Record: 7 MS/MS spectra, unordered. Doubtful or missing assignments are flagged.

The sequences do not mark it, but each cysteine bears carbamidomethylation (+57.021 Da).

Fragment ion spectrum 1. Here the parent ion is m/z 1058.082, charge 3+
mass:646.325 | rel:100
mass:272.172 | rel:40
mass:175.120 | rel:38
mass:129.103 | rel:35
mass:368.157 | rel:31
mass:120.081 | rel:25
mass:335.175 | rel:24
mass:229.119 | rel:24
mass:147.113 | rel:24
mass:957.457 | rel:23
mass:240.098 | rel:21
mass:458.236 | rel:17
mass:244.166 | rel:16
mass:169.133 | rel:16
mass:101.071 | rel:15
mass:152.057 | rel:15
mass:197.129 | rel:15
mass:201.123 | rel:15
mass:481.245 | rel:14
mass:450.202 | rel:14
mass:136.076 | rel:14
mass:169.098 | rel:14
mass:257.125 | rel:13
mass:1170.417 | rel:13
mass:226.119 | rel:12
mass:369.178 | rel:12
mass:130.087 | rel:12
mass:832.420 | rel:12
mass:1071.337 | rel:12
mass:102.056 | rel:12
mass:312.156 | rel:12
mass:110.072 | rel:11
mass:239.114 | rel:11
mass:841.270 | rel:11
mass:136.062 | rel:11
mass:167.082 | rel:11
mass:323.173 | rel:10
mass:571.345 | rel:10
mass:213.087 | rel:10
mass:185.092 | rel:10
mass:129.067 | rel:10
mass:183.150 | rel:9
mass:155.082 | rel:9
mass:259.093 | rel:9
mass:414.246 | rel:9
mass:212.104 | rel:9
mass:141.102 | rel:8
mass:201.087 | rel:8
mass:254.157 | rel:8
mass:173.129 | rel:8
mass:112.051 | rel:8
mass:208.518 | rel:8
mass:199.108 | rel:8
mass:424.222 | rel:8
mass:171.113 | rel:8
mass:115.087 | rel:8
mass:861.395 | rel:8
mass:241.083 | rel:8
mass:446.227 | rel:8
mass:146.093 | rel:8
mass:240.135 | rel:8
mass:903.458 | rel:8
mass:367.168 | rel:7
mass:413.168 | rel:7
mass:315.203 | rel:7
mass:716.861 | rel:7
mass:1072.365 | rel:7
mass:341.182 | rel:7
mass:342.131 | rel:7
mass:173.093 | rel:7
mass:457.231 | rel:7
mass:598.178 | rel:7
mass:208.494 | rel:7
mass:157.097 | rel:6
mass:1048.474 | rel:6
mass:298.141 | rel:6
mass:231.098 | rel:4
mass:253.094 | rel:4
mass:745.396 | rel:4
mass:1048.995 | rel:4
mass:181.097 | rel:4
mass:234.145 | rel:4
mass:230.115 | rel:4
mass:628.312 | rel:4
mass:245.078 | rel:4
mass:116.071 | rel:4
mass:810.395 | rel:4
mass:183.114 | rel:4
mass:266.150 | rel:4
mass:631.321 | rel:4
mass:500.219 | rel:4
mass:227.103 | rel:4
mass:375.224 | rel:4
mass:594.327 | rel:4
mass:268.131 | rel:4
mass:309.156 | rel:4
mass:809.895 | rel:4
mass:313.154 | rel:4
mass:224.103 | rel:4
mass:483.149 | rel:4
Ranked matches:
1. HDDDDNETEVLDDDDDES(+79.97)LASVPVDGMK selected as M+2 (prob. 90%)
Annotation: immonium E 102.056, immonium H 110.072, y1-H2O 129.103, y1-NH3 130.087, y1 147.113, b2 253.094, internal PVD 312.156, y3 335.175, internal PVDG 369.178, y4 450.202, internal EVLD 457.231, b4 483.149, internal PVDGM 500.219, b5 598.178, y6-H2O 628.312, y6 646.325, y7 745.396, y8 832.420, b7 841.270, y9 903.458, b9 1071.337, b10 1170.417

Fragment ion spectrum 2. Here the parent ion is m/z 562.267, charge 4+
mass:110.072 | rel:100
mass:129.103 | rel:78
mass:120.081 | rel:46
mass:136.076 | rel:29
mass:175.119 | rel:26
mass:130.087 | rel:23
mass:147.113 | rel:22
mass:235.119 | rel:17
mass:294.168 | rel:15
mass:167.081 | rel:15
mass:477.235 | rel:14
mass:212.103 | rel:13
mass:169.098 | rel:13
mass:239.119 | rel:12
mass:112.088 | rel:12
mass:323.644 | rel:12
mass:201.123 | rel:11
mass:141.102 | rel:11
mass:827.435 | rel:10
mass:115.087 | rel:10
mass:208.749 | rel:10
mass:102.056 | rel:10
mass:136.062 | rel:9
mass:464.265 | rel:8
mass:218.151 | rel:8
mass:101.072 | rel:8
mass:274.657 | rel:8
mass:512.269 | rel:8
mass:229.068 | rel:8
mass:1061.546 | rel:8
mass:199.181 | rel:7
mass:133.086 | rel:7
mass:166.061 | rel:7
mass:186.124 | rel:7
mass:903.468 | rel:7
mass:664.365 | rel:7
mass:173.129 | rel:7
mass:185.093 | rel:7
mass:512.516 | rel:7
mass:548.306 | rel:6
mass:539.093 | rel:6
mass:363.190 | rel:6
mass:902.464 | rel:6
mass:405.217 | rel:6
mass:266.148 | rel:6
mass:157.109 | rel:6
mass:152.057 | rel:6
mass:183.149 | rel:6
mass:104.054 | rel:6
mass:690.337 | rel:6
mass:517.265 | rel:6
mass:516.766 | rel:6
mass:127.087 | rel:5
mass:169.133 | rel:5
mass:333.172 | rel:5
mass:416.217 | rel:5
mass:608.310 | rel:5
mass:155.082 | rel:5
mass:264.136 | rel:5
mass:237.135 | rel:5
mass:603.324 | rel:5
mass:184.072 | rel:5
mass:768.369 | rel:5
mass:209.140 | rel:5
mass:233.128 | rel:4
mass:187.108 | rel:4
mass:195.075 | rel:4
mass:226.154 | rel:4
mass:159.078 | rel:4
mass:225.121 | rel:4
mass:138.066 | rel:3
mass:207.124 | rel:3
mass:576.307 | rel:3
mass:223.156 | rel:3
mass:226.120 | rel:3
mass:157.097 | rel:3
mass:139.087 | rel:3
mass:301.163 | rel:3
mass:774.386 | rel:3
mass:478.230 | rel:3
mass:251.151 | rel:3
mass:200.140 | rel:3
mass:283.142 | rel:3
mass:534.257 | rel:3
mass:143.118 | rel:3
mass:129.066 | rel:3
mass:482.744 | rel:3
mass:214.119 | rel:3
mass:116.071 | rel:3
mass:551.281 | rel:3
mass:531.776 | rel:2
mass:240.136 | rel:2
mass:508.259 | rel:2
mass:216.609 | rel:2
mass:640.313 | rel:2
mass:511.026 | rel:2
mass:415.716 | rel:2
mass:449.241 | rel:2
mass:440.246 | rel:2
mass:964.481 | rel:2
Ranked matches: unassigned

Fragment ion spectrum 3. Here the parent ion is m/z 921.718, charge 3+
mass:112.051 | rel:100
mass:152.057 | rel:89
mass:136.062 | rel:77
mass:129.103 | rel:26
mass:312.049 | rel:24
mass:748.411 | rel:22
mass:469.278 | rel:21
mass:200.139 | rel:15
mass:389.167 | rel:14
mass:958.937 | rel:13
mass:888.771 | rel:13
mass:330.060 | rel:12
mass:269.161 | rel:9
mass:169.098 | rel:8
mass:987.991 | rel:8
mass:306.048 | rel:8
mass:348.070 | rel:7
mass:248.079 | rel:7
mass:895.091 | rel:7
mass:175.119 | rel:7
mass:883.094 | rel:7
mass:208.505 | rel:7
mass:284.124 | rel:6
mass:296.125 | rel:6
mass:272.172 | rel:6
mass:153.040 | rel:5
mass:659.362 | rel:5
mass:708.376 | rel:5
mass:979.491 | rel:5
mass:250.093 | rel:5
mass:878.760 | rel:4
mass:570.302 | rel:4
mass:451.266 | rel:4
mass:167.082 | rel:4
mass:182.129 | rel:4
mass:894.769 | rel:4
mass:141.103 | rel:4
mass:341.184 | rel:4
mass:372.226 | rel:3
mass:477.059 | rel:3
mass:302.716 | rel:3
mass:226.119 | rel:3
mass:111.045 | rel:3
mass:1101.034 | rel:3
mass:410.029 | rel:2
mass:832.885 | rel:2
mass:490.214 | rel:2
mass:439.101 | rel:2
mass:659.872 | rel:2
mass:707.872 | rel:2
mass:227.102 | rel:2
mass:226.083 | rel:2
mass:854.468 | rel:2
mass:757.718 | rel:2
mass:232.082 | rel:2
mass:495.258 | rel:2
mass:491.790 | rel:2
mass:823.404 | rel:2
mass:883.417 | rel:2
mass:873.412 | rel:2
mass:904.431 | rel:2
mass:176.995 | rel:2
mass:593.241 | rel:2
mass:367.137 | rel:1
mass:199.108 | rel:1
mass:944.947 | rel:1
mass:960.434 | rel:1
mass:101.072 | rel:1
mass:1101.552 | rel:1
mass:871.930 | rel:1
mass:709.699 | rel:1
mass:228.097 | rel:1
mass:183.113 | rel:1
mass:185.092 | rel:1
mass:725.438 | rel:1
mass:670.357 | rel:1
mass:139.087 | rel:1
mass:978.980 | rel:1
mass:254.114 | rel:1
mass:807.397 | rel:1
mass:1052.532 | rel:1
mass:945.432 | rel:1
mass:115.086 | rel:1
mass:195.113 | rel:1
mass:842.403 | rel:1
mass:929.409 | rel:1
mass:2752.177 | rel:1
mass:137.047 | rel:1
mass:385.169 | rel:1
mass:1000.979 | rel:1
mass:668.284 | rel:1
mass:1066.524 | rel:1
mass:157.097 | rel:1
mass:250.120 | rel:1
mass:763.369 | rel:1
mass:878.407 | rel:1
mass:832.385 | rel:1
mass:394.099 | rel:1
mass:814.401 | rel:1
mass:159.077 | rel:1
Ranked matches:
1. AKS(+79.97)PEPAES(+79.97)AS(+79.97)EDELKEQKPPQK (prob. 90%)
Annotation: immonium Q 101.072, y1-H2O 129.103, b2-H2O 182.129, b2-NH3 183.113, b2 200.139, b3-H3PO4 269.161, b3 367.137, y3 372.226, y4-H2O 451.266, y4 469.278, y8(2+) 491.790, b5-H3PO4 495.258, b5 593.241, y11(2+) 670.357, y6 725.438, y7 854.468

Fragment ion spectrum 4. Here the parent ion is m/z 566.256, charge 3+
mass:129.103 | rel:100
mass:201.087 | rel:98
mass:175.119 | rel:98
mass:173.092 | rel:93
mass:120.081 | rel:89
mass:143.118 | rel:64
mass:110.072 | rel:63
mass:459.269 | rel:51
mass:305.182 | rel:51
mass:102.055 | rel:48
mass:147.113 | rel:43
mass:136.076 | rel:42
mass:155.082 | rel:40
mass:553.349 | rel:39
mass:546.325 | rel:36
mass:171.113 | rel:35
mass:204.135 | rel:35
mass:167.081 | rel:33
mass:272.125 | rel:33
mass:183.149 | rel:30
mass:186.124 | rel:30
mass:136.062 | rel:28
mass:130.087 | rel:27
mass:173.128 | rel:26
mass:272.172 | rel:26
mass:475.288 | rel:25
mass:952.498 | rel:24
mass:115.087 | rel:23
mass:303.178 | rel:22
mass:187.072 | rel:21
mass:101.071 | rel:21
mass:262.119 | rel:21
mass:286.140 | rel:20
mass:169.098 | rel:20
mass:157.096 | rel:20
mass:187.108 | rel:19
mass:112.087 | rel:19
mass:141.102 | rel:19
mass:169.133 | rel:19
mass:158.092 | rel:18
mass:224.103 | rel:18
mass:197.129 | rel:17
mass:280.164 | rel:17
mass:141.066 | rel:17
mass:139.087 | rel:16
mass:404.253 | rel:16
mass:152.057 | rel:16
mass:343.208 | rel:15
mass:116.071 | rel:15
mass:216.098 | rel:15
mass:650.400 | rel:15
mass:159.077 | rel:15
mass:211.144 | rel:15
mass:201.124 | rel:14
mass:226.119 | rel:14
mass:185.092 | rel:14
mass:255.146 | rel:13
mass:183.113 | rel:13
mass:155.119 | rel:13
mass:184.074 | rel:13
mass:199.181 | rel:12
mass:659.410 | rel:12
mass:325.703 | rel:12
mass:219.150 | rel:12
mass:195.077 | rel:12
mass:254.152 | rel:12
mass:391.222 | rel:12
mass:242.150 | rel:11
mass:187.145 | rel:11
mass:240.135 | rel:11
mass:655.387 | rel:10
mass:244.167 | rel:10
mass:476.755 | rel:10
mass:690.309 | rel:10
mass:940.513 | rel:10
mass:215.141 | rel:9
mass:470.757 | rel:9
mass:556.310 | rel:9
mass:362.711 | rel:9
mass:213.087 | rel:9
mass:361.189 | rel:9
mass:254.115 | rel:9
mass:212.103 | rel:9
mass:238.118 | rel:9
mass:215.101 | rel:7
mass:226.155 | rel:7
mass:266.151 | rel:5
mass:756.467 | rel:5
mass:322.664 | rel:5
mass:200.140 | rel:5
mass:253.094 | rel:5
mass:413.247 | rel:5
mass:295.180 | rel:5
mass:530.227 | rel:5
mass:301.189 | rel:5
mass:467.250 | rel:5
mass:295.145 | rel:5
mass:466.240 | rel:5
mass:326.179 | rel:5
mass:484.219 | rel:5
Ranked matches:
1. AEAVDGDDS(+79.97)PLAAVTGK selected as M+1 (prob. 99%)
Annotation: immonium E 102.055, y1-H2O 129.103, y1-NH3 130.087, y1 147.113, a2 173.092, y2-H2O 186.124, y2-NH3 187.108, b2 201.087, y2 204.135, internal AAV 242.150, b3-H2O 254.115, b3 272.125, internal AVD 286.140, y3 305.182, y4 404.253, y9-H3PO4(2+) 413.247, y10-H3PO4(2+) 470.757, y5 475.288, y6 546.325, y7 659.410, y8 756.467, y10-H3PO4 940.513

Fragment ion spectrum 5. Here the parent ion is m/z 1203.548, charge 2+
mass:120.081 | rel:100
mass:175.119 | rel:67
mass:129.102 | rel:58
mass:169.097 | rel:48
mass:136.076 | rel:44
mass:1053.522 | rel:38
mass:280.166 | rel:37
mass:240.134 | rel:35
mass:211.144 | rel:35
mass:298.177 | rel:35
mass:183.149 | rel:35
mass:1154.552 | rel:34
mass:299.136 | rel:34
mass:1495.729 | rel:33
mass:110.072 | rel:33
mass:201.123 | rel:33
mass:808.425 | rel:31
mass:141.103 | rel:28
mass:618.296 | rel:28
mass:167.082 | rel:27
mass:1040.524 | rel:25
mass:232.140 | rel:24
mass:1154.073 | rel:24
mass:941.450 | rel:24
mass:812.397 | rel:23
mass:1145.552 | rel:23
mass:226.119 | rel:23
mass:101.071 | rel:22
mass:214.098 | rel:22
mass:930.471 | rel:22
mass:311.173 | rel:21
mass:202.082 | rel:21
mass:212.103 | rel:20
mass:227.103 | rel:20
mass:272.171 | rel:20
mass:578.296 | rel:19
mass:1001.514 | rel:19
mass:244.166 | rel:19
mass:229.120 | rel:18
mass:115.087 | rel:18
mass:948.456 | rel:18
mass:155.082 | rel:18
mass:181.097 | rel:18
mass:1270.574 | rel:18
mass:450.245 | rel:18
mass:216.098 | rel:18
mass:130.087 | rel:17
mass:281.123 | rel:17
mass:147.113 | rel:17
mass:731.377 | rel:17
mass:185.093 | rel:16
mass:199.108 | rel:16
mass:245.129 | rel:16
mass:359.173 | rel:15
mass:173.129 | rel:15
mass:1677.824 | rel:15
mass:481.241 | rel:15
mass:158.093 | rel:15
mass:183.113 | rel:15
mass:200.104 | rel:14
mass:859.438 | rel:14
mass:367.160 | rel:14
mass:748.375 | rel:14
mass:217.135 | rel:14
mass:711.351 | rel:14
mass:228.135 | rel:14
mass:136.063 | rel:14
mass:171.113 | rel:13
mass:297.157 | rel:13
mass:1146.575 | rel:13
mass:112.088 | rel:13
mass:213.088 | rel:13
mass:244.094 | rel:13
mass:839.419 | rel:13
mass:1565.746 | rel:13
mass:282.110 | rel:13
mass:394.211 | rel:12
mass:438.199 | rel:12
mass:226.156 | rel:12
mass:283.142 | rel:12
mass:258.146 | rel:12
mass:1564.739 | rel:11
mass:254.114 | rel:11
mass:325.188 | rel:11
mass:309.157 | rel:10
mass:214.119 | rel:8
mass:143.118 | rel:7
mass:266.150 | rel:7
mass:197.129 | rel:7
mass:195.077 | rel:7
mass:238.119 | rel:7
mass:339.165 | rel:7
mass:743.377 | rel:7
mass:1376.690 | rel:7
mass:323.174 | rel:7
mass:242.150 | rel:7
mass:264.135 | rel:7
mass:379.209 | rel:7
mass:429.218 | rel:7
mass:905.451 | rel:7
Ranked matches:
1. NSPLSMLS(+79.97)PKDDVETNFAFGR selected as M+1 (prob. 99%)
Annotation: immonium R-NH3 112.088, immonium F 120.081, y1-NH3 158.093, y1 175.119, b2 202.082, y2 232.140, internal SPL-H2O 280.166, b3-H2O 281.123, b3-NH3 282.110, internal SPL 298.177, b3 299.136, y3 379.209, b4-H2O 394.211, internal PLSM 429.218, y4 450.245, b5-H2O 481.241, y6 711.351, b7 743.377, y13(2+) 748.375, y7 812.397, y15-H3PO4(2+) 839.419, y8 941.450, y17-H3PO4(2+) 948.456, y9 1040.524, y19-H3PO4(2+) 1053.522, parent-H3PO4(2+) 1154.073, y11 1270.574, y13 1495.729, y14-H3PO4 1564.739, y14-H3PO4 13C 1565.746, y15-H3PO4 1677.824

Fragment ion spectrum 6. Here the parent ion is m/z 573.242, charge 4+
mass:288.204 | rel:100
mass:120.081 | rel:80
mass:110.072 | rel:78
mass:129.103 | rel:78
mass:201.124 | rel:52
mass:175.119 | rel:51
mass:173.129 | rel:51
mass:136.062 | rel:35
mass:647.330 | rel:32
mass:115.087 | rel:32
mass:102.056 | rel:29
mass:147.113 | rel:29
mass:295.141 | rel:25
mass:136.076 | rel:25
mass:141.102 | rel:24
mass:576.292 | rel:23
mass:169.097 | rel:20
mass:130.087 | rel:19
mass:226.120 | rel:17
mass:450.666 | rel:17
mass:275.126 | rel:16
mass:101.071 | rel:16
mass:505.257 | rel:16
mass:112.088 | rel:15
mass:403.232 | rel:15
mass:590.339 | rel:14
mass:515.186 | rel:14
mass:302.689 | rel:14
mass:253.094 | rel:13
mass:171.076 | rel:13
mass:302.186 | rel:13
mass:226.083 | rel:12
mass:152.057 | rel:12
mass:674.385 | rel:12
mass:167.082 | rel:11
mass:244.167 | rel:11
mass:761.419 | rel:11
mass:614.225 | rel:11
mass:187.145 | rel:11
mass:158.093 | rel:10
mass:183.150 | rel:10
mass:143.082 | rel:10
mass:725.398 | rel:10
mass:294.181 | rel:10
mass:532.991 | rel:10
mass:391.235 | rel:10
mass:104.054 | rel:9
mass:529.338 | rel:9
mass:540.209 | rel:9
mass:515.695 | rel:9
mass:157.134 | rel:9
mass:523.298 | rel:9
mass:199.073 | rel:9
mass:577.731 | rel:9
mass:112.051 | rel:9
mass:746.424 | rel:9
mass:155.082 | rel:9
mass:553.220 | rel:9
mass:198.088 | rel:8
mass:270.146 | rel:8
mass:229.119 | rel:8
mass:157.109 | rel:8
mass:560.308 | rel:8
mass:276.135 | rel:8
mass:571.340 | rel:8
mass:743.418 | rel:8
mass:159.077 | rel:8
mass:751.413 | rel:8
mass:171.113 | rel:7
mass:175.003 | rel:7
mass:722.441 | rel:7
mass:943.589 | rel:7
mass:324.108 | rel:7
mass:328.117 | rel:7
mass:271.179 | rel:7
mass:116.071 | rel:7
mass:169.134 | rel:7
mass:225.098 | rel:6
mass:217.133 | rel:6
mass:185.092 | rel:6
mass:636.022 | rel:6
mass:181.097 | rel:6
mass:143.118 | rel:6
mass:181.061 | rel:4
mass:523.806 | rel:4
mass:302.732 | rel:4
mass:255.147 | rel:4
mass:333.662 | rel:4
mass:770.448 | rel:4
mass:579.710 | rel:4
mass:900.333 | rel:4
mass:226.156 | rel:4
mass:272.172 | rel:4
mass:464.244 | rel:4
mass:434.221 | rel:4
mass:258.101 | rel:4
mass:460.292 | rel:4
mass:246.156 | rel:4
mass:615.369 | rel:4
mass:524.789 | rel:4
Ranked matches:
1. HHYDYS(+79.97)DEESLASTGIDIR selected as M+2 (prob. 70%)
Annotation: immonium E 102.056, immonium H 110.072, immonium R-NH3 112.088, immonium Y 136.076, y1-H2O 157.109, y1-NH3 158.093, y1 175.119, y2-NH3 271.179, b2 275.126, y2 288.204, y3 403.232, b7-H3PO4(2+) 450.666, b8-H3PO4(2+) 515.186, b4 553.220, b9-H3PO4(2+) 579.710, y6 674.385, y7 761.419, b7-H3PO4 900.333

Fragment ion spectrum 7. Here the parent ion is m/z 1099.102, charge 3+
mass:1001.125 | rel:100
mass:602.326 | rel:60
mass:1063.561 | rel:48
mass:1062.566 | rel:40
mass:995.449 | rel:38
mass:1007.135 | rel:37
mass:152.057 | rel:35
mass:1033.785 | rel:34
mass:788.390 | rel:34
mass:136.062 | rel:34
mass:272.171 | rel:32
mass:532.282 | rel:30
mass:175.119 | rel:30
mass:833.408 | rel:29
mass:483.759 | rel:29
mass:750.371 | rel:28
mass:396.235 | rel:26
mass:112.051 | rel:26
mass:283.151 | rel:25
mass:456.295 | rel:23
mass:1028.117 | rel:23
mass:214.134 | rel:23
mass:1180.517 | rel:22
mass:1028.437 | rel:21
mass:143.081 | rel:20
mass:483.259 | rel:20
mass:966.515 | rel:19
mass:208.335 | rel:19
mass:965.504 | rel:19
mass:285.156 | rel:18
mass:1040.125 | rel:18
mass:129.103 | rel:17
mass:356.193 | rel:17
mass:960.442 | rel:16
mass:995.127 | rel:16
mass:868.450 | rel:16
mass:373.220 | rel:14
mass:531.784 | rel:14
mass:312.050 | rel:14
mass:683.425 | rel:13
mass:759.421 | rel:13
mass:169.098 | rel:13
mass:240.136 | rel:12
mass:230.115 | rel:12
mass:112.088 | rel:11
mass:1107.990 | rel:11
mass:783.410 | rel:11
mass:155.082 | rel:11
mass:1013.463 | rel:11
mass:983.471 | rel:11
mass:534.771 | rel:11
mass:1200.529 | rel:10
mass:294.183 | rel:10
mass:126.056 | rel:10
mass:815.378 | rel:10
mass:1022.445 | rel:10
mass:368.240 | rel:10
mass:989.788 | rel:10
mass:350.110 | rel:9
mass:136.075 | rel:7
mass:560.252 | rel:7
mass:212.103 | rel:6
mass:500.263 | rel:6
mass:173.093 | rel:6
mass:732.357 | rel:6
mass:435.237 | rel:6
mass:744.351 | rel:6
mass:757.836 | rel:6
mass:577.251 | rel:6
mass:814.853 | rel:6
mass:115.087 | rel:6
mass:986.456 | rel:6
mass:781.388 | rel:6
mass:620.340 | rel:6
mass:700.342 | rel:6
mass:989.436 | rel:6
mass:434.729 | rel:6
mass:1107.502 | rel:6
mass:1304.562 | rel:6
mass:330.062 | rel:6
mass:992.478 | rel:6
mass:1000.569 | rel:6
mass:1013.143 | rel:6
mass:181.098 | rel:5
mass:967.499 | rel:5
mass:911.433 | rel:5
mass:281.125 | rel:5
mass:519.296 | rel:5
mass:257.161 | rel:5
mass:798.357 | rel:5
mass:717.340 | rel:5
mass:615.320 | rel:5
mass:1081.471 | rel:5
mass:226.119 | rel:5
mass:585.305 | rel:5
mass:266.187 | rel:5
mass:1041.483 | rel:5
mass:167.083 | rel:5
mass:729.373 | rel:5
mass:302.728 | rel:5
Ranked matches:
1. RGS(+79.97)IT(+79.97)YSNRSGQY(+79.97)GGYQGYGDADQTPTR (prob. 10%)
2. RGS(+79.97)IT(+79.97)YS(+79.97)NRSGQYGGYQGYGDADQTPTR (prob. 10%)
3. RGS(+79.97)ITYS(+79.97)NRSGQY(+79.97)GGYQGYGDADQTPTR (prob. 5%)
4. RGS(+79.97)IT(+79.97)YSNRS(+79.97)GQYGGYQGYGDADQTPTR (prob. 5%)
Too few site-determining ions to place the modification firmly.
Annotation for the leading candidate: immonium R-NH3 112.088, immonium Y 136.075, y1 175.119, b2 214.134, b3-H3PO4 283.151, y3-NH3 356.193, y3 373.220, b4-H3PO4 396.235, b5-H3PO4 577.251, y5-NH3 585.305, y5 602.326, y7 788.390, y9 960.442, y11 1180.517

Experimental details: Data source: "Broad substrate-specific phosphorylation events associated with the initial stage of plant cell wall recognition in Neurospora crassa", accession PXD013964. The specimen is from Neurospora crassa. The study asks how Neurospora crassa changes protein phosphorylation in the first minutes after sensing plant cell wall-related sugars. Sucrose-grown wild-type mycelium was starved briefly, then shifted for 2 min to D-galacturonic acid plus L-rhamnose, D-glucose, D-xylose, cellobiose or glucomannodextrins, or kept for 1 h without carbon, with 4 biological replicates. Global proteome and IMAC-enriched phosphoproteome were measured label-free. The proteins were cleaved with trypsin. Note that the instrument was Q Exactive.